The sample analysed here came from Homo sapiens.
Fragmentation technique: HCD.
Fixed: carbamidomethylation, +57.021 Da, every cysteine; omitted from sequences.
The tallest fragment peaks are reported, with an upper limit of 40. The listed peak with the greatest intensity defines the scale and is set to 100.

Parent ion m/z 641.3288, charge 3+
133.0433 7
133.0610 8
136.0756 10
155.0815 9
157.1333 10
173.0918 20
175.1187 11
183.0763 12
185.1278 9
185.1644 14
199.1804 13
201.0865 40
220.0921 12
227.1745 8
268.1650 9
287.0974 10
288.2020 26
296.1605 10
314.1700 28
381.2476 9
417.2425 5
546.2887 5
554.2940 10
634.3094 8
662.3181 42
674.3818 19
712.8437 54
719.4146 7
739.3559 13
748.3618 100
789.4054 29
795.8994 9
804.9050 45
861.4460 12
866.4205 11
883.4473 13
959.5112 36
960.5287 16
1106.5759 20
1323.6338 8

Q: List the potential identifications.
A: EAIIATGCFGIDKEELR
Posterior probability: 99%

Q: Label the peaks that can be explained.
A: 133.0433 = C(cam) immonium, 157.1333 = int. AI-CO, 173.0918 = a2, 175.1187 = y1, 183.0763 = b2-H2O, 185.1278 = int. AI, 199.1804 = int. II-CO, 201.0865 = b2, 227.1745 = int. II, 288.2020 = y2, 296.1605 = b3-H2O, 314.1700 = b3, 417.2425 = y3, 546.2887 = y4, 662.3181 = y11(2+), 674.3818 = y5, 712.8437 = y12(2+), 739.3559 = y13-H2O(2+), 748.3618 = y13(2+), 789.4054 = y6, 795.8994 = y14-H2O(2+), 804.9050 = y14(2+), 861.4460 = y15(2+), 959.5112 = y8, 1106.5759 = y9, 1323.6338 = y11

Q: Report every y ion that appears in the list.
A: y1, y2, y3, y4, y5, y6, y8, y9, y11, y12, y13, y14 and y15.

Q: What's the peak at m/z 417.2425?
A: Identity of m/z 417.2425: y3 - the last 3 residues (ELR), charge 1+.

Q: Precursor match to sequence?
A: Since the calculated m/z is 641.3278, the error works out to +1.6 ppm.